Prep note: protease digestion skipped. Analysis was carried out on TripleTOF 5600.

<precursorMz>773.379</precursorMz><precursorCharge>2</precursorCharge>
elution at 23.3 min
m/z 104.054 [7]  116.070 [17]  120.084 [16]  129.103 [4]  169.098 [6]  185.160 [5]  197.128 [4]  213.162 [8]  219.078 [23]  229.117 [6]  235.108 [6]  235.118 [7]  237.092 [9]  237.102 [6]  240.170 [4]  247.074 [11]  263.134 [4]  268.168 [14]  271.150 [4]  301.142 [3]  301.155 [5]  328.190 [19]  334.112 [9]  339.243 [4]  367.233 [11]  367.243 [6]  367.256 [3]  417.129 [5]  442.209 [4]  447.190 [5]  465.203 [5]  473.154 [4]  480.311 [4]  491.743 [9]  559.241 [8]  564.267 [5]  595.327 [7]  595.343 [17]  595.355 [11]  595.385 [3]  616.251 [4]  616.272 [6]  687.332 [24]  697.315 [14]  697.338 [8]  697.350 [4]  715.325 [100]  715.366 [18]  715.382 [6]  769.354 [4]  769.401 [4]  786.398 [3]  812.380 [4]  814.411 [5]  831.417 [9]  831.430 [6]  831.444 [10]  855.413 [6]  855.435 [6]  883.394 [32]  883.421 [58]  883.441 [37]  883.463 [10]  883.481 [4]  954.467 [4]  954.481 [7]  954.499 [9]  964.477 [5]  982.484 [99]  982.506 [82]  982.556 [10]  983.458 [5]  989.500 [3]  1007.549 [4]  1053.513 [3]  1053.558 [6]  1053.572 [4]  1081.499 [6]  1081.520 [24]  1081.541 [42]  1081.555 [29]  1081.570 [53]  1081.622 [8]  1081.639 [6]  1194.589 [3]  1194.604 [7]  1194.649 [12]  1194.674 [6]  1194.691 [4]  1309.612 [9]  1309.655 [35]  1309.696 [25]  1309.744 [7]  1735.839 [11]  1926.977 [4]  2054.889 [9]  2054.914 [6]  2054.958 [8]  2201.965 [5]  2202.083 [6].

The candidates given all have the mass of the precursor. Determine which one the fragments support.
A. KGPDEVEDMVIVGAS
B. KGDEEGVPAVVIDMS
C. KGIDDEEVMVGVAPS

Candidate B, KGDEEGVPAVVIDMS.

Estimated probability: 0.99
Annotated peaks:
- imm M, 104.054
- b2-NH3+, 169.098
- y2-H2O+, 219.078
- y2+, 237.092
- internal VPA, 268.168
- b3+, 301.155
- internal VID, 328.190
- y3-H2O+, 334.112
- internal VPAV, 367.233
- b9++, 442.209
- y4-H2O+, 447.190
- y4+, 465.203
- b10++, 491.743
- b5+, 559.241
- y5+, 564.267
- internal PAVVID, 595.343
- b6+, 616.251
- a7+, 687.332
- b7-H2O+, 697.315
- b7+, 715.325
- b8+, 812.380
- y8+, 831.430
- b9+, 883.421
- b10-H2O+, 964.477
- b10+, 982.484
- a11+, 1053.558
- b11+, 1081.555
- b12+, 1194.649
- b13+, 1309.655